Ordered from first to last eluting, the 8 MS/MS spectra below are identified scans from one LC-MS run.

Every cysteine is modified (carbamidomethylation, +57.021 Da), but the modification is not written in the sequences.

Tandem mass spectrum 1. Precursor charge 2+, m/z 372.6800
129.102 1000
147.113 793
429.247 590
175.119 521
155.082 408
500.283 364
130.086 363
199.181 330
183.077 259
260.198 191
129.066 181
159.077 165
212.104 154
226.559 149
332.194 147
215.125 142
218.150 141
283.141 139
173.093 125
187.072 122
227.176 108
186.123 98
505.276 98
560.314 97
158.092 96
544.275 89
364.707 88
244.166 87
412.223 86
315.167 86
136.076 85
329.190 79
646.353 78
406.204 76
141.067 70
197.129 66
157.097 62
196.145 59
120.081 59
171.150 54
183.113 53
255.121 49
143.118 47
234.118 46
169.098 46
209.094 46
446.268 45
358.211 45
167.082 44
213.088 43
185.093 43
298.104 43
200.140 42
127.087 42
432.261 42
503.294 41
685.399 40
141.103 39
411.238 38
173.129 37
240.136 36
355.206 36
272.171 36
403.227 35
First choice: EADPNAK (99%)
Assigned peaks:
- 129.10: y1-H2O
- 130.09: y1-NH3
- 147.11: y1
- 173.09: a2
- 183.08: b2-H2O
- 200.14: y2-H2O
- 215.13: y4++
- 218.15: y2
- 283.14: PNA internal
- 298.10: b3-H2O
- 315.17: y3-NH3
- 332.19: y3
- 411.24: y4-H2O
- 412.22: y4-NH3
- 429.25: y4
- 544.28: y5

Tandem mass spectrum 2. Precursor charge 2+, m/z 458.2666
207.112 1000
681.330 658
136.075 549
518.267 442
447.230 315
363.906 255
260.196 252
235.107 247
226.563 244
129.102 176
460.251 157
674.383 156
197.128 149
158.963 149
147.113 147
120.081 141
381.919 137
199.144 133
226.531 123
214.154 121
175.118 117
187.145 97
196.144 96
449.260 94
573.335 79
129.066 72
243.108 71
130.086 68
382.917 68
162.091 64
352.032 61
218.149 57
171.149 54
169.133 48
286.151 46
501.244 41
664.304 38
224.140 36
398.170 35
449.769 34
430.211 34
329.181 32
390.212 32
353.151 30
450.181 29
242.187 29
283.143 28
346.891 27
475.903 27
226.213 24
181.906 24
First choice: QITINQAK (85%)
Assigned peaks:
- 129.10: y1-H2O
- 130.09: y1-NH3
- 147.11: y1
- 214.15: a2
- 218.15: y2
- 224.14: b2-H2O
- 329.18: y3-NH3
- 449.26: parent-H2O++
- 460.25: y4
- 573.34: y5
- 674.38: y6

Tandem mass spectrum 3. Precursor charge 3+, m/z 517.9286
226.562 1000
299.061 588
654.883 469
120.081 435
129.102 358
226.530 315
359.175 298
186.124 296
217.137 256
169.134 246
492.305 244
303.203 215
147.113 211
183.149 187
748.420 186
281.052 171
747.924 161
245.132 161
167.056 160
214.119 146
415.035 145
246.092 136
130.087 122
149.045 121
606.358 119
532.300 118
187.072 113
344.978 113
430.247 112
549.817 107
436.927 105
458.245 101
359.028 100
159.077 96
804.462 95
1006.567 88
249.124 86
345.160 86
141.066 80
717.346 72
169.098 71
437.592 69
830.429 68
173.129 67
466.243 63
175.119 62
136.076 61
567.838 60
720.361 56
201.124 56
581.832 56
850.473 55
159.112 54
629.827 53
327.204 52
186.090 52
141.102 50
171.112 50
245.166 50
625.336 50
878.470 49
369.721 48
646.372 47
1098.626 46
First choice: FEQGFIINHYAGR (90%)
Assigned peaks:
- 120.08: Imm-F
- 136.08: Imm-Y
- 175.12: y1
- 249.12: a2
- 359.18: y6++
- 466.24: y4
- 629.83: y11-NH3++
- 717.35: y6
- 830.43: y7

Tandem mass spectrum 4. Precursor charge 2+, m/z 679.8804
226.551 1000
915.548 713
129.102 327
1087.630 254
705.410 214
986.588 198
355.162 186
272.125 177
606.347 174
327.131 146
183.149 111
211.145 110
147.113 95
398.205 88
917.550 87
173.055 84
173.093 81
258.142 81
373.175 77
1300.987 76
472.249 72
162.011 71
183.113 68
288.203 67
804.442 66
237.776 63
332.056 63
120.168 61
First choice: DGVTAPIVGTTSLK (99%)
Assigned peaks:
- 129.10: y1-H2O
- 147.11: y1
- 173.06: b2
- 173.09: TA internal
- 183.15: PI-CO internal
- 211.15: PI internal
- 258.14: GVT internal
- 272.13: b3
- 355.16: b4-H2O
- 373.18: b4
- 606.35: y6
- 705.41: y7
- 915.55: y9
- 986.59: y10
- 1087.63: y11

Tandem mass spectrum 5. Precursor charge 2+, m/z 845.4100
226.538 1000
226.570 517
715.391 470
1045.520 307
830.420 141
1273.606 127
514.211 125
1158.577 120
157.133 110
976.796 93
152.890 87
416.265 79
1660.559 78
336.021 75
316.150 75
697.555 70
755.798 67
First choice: ESSLDLSQDPMAIQR (90%)
Assigned peaks:
- 316.15: SLD internal
- 416.27: y3
- 514.21: b5-H2O
- 715.39: y6
- 830.42: y7
- 1045.52: y9
- 1158.58: y10
- 1273.61: y11

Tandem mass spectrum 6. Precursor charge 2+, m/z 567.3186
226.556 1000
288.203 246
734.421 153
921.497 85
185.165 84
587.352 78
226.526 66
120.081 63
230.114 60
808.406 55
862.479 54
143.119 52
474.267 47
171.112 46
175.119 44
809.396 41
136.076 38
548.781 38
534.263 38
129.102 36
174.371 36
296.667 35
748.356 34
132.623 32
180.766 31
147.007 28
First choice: GLTQFIADIR (99%)
Assigned peaks:
- 120.08: Imm-F
- 143.12: a2
- 171.11: b2
- 175.12: y1
- 288.20: y2
- 474.27: y4
- 587.35: y5
- 734.42: y6
- 862.48: y7

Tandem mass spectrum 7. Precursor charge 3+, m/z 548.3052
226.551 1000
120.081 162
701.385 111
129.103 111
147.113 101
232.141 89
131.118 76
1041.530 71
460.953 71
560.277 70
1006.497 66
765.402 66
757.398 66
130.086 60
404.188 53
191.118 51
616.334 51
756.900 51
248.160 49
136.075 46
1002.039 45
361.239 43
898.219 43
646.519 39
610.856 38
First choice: IQGLLDRLEEDLTK (90%)
Assigned peaks:
- 129.10: y1-H2O
- 130.09: y1-NH3
- 147.11: y1
- 248.16: y2
- 361.24: y3
- 616.33: y10++
- 701.39: y12++
- 756.90: y13-NH3++
- 757.40: y13-NH3++ isotope
- 765.40: y13++

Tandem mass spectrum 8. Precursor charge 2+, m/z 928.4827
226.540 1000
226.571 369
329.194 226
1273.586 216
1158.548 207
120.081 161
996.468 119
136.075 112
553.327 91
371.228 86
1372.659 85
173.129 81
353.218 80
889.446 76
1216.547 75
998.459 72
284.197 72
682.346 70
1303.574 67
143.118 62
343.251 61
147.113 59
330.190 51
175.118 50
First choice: SILGLVDGPDAQVFDGPR (90%)
Assigned peaks:
- 120.08: Imm-F
- 173.13: a2
- 175.12: y1
- 284.20: ILG internal
- 329.19: y3
- 353.22: b4-H2O
- 371.23: b4
- 889.45: y8
- 1158.55: y11
- 1273.59: y12
- 1372.66: y13

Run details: The origin of the sample is Fomitopsis pinicola. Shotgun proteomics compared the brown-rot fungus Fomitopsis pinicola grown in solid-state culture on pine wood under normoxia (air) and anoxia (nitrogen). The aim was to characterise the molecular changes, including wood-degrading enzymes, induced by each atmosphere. Enzyme: trypsin. MS instrument: Orbitrap Exploris 480.